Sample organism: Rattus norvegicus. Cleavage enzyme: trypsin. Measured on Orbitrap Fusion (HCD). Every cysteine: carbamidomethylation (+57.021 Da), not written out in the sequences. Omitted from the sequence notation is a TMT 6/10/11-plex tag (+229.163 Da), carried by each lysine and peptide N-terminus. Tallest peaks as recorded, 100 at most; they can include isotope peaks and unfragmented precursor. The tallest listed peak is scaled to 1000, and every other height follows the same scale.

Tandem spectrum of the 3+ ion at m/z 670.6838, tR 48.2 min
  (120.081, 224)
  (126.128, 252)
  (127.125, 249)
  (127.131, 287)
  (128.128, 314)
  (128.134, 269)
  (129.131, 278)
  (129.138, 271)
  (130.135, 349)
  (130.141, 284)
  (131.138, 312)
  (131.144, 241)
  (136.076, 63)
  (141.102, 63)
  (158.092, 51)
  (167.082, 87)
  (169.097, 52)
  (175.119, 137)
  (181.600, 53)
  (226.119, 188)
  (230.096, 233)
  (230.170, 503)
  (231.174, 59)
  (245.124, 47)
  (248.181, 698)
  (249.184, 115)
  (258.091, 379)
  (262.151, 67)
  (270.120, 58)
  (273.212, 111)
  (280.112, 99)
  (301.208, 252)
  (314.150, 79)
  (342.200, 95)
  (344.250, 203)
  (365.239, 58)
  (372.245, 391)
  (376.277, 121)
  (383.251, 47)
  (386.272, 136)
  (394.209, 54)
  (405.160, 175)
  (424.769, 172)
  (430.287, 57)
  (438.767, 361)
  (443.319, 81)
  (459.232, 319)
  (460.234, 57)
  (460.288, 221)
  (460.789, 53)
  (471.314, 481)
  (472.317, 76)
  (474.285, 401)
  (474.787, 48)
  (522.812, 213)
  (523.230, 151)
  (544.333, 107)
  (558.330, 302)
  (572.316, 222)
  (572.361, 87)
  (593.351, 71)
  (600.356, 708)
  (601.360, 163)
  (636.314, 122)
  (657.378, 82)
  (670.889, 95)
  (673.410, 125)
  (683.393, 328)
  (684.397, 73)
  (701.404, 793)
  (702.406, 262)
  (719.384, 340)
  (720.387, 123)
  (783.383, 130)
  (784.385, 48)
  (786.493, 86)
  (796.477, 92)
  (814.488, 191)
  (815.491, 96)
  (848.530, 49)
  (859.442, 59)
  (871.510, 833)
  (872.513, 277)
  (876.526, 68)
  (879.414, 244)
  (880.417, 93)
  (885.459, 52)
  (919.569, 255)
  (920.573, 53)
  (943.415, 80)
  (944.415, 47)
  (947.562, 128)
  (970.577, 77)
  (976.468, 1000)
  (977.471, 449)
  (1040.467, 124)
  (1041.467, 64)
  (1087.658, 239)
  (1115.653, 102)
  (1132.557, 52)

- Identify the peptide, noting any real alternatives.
  AAVETLGVPCFLGGM[Oxidation]SR
Confidence in the match: almost certain
Other candidates: none in contention

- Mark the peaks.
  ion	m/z
y1	175.119
y2	262.151
y5	523.230
y6	636.314
y7	783.383
y8	943.415
y9	1040.467
b1	301.208
b2	372.245
b3	471.314
b4	600.356
b5	701.404
b6	814.488
b7	871.510
b8	970.577
y1-NH3	158.092
y2-NH3	245.124
y5-CH4SO	459.232
y6-CH4SO	572.316
y7-CH4SO	719.384
y8-CH4SO	879.414
y9-CH4SO	976.468
y11-CH4SO	1132.557
b5-H2O	683.393
b6-H2O	796.477
a1	273.212
a2	344.250
a3	443.319
a4	572.361
a5	673.410
a6	786.493
PCF internal	405.160
Imm-F	120.081
whole tag	230.170
reporter ion	126.128
reporter ion	127.125
reporter ion	127.131
reporter ion	128.128
reporter ion	128.134
reporter ion	129.131
reporter ion	129.138
reporter ion	130.135
reporter ion	130.141
reporter ion	131.138
reporter ion	131.144
whole tag 13C	231.174
y5-CH4SO 13C	460.234
b3 13C	472.317
b4 13C	601.360
b5-H2O 13C	684.397
b5 13C	702.406
y7-CH4SO 13C	720.387
y7 13C	784.385
b6 13C	815.491
b7 13C	872.513
y8-CH4SO 13C	880.417
y8 13C	944.415
y9-CH4SO 13C	977.471
y9 13C	1041.467

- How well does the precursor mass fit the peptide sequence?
  Theory gives m/z 670.6832; the error is then +0.9 ppm.